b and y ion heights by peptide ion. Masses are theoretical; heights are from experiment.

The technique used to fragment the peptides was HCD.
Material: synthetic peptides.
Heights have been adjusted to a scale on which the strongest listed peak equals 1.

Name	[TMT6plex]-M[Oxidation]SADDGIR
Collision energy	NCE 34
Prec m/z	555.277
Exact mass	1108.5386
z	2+
peak_mz|norm. int.|Annotation
175.1190|0.25|y1+
345.2245|1.00|y3+
377.2056|0.04|b1+
460.2514|0.45|y4+
464.2376|0.01|b2+
535.2748|0.02|b3+
646.3155|0.06|y6+
650.3017|0.13|b4+
733.3475|0.06|y7+
765.3286|0.13|b5+
822.3501|0.05|b6+
935.4341|0.03|b7+

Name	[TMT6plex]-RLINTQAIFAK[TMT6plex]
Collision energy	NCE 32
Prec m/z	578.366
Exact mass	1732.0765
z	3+
peak_mz|norm. int.|Annotation
193.6393|0.02|b1++
297.6943|0.04|y3++
363.7448|0.03|b4++
376.2757|0.54|y1+
386.2713|0.02|b1+
414.2687|0.07|b5++
447.3128|0.52|y2+
478.2979|0.53|b6++
513.8165|0.88|b7++
570.3585|0.75|b8++
594.3813|1.00|y3+
643.8928|0.18|b9++
707.4653|0.25|y4+
726.4824|0.03|b4+
778.5024|0.20|y5+
906.5610|0.02|y6+
955.5886|0.05|b6+
1026.6257|0.09|b7+
1139.7098|0.04|b8+

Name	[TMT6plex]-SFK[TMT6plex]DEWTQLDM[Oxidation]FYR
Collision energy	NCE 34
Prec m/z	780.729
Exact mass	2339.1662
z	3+
peak_mz|norm. int.|Annotation
175.1190|0.34|y1+
317.2022|0.08|b1+
338.1823|0.05|y2+
411.2679|0.05|b3++
464.2707|0.03|b2+
468.7814|1.00|b4++
485.2507|0.08|y3+
533.3027|0.37|b5++
626.3423|0.21|b6++
632.2861|0.18|y4+
676.8661|0.13|b7++
740.8954|0.29|b8++
747.3130|0.03|y5+
797.4375|0.16|b9++
854.9510|0.58|b10++
860.3971|0.03|y6+
928.4687|0.08|b11++
936.5555|0.05|b4+
1083.5345|0.05|b13++

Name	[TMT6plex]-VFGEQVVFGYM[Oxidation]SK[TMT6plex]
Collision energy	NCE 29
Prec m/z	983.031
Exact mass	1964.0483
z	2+
peak_mz|norm. int.|Annotation
329.2386|0.95|b1+
376.2757|0.41|y1+
463.3078|0.41|y2+
476.3070|0.42|b2+
533.3285|0.20|b3+
610.3431|0.10|y3+
662.3711|0.54|b4+
773.4065|0.07|y4+
790.4297|0.90|b5+
830.4280|0.27|y5+
889.4981|1.00|b6+
977.4964|0.34|y6+
988.5665|0.96|b7+
1076.5648|0.24|y7+
1135.6349|0.48|b8+
1175.6332|0.11|y8+
1192.6564|0.29|b9+
1303.6918|0.08|y9+
1355.7197|0.22|b10+
1432.7344|0.04|y10+
1489.7559|0.08|y11+
1502.7551|0.03|b11+
1589.7871|0.02|b12+
1636.8242|0.13|y12+